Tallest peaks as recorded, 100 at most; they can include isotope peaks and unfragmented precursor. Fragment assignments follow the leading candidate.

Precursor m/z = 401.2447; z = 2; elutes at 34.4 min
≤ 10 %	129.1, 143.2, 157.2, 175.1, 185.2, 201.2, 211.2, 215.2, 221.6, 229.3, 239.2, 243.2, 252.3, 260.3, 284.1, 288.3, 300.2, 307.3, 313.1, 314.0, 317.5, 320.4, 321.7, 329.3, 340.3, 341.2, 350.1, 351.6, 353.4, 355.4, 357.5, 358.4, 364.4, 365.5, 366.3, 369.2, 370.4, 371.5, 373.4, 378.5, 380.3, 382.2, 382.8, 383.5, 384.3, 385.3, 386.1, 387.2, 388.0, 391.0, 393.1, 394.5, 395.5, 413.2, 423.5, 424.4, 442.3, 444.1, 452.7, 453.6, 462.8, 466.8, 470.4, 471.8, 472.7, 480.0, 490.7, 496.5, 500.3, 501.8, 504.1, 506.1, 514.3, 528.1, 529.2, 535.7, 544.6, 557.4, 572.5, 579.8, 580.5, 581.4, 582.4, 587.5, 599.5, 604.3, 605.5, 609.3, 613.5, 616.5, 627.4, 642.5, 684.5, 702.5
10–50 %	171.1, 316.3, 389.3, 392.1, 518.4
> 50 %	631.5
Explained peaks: 175.1 (y(1)) | 288.3 (y(2)) | 389.3 (y(3)) | 518.4 (y(4)) | 631.5 (y(5)) | 316.3 (y(5)++) | 702.5 (y(6)) | 171.1 (b(2)) | 284.1 (b(3)) | 413.2 (b(4)) | 613.5 (y(5)-H2O) | 496.5 (b(5)-H2O) | 143.2 (a(2)) | 392.1 (prec-H2O++)
Sequences that fit:
1) VALETLR	99%
PTMs: none
Molecular formula: C35H64N10O11
Calculated mass: 800.4756 Da
Mass error: -0.9 ppm
Intensity explained: 77%
Bond coverage: 6 of 6
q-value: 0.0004
Neutral mass: 800.475 Da
Order not shown by the fragments: none

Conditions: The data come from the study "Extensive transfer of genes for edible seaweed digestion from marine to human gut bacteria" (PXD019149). The analysed material came from Bacteroides thetaiotaomicron. The digesting enzyme was trypsin. Fragmentation was carried out by CID, with LTQ Orbitrap Classic as the instrument. Fragment masses are of low resolution, good to about 0.5 m/z.